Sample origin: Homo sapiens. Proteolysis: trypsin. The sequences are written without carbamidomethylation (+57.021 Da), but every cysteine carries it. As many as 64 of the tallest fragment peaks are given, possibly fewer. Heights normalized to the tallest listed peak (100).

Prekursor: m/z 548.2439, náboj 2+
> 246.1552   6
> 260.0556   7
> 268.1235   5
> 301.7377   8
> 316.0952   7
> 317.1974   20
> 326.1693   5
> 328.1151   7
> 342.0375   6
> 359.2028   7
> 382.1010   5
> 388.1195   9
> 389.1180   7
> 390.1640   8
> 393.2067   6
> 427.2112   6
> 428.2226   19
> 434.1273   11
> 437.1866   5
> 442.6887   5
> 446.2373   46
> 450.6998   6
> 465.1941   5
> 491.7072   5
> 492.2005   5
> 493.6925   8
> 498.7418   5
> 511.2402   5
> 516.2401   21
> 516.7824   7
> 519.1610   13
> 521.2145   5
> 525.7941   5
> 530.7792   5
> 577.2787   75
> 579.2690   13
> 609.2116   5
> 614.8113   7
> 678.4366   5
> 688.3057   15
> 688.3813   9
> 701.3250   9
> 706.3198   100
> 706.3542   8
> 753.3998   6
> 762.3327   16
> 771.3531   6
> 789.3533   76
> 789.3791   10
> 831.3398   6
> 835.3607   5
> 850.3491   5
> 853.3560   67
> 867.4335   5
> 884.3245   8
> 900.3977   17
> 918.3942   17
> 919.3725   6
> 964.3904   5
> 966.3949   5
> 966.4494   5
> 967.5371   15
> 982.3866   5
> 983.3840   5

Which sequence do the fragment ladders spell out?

Precursor m/z 548.2439 at 2+ works out to 1094.473 Da neutral mass.

y series, read from the C-terminus, starting from water plus a proton (19.018):
y2 246.1552: +227.1374 = a gap that fits A + R, or L/I + N, or Q + V (order open)
y3 317.1974: +71.0422 = A
y4 446.2373: +129.0399 = E
y5 577.2787: +131.0414 = M
y6 706.3198: +129.0411 = E
y7 853.3560: +147.0362 = M(+15.99)
y8 982.3866: +129.0306 = E
MH+ minus the last y ion: 113.09 = L/I

What the steps support is LEM(ox)EMEA{227.1374}; they leave the rest open. Read L as L or I.

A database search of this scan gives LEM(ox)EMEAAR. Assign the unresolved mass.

- AR: calculated 227.138, observed 227.1374
The whole peptide comes to 1094.474 Da, against 1094.473 measured.

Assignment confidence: 99%
Matched peaks: 246.1552 -> y2; 317.1974 -> y3; 326.1693 -> b3-CH4SO; 390.1640 -> b3; 428.2226 -> y4-H2O; 446.2373 -> y4; 491.7072 -> y8^2+; 577.2787 -> y5; 688.3057 -> y6-H2O; 706.3198 -> y6; 789.3533 -> y7-CH4SO; 850.3491 -> b7; 853.3560 -> y7; 964.3904 -> y8-H2O; 982.3866 -> y8; 983.3840 -> y8 isotope